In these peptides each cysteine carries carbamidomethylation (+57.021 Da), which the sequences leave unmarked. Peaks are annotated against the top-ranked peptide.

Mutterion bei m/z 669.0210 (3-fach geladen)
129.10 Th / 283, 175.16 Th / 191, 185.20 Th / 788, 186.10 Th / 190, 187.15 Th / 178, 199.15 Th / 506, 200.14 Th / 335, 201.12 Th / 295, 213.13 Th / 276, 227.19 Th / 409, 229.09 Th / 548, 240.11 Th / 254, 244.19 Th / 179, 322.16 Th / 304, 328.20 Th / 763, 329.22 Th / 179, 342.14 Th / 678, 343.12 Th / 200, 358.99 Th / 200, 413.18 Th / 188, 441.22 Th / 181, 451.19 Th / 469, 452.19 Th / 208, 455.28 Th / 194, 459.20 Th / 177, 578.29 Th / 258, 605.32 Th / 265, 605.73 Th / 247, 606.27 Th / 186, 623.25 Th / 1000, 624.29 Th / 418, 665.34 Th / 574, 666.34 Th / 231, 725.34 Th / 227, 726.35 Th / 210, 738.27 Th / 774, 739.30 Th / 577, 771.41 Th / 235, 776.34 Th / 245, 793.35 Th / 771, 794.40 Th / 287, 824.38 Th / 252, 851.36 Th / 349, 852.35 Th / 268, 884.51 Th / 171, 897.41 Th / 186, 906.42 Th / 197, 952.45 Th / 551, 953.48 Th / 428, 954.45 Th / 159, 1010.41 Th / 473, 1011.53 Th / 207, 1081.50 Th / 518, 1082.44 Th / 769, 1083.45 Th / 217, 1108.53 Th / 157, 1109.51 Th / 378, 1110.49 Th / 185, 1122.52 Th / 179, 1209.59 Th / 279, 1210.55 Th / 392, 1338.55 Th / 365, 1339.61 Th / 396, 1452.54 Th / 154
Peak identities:
ion	m/z
y1	175.16
a2	185.20
b2	213.13
y2	322.16
b3	328.20
b4	441.22
y3	451.19
b10++	578.29
y10++	605.73
y5	623.25
y5 M+1	624.29
y6	738.27
y7	851.36
y15++	897.41
y8	952.45
y8 M+1	953.48
y9	1081.50
y10	1209.59
y11	1338.55
Peptide matches:
#1 LVDLLIEKETIDGDEFR [99%]
Modified residues: none
Calculated mass: 2004.0415 Da
Error: -0.2 ppm
Matched intensity: 38%
Cleavages seen: 13 of 16
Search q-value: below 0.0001
Species: Trichodesmium erythraeum

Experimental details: The sample material stems from Trichodesmium erythraeum IMS101. Conditions of this sample: strain: IMS101. Digestion of the proteins employed trypsin. Acquisition was done on Orbitrap Fusion. Expect fragment mass errors of up to 0.5 m/z.